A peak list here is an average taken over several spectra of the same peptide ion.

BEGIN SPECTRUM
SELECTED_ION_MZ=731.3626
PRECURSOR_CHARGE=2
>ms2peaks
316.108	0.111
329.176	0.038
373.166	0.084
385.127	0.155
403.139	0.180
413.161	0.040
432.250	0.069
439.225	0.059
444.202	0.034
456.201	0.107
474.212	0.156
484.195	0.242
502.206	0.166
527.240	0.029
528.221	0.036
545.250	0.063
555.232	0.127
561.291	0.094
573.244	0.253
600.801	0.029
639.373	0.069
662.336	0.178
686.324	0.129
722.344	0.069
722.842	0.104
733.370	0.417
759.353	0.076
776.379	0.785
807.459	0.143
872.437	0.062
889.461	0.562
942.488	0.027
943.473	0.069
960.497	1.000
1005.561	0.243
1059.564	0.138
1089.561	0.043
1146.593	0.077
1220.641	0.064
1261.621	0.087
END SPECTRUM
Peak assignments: y4 (432.250), y5 (561.291), y6 (662.336), y7 (776.379), y8 (889.461), y9 (960.497), y10 (1059.564), y11 (1146.593), y12 (1261.621), b3 (316.108), b4 (403.139), b5 (502.206), b6 (573.244), b7 (686.324), y7-NH3 (759.353), y8-NH3 (872.437), y9-H2O (942.488), y9-NH3 (943.473), b4-H2O (385.127), b5-H2O (484.195), b6-H2O (555.232), a5 (474.212), a6 (545.250), parent-H2O++ (722.344), parent-NH3++ (722.842), int. INT (329.176), int. DSVA (373.166)
Possible peptides:
1. AEDSVAINTESAVR (99%)
Theoretical neutral mass: 1460.7107 Da | Backbone bonds with an ion: 9 of 13

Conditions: Sample: Zea mays. For these spectra the fragmentation method was CID.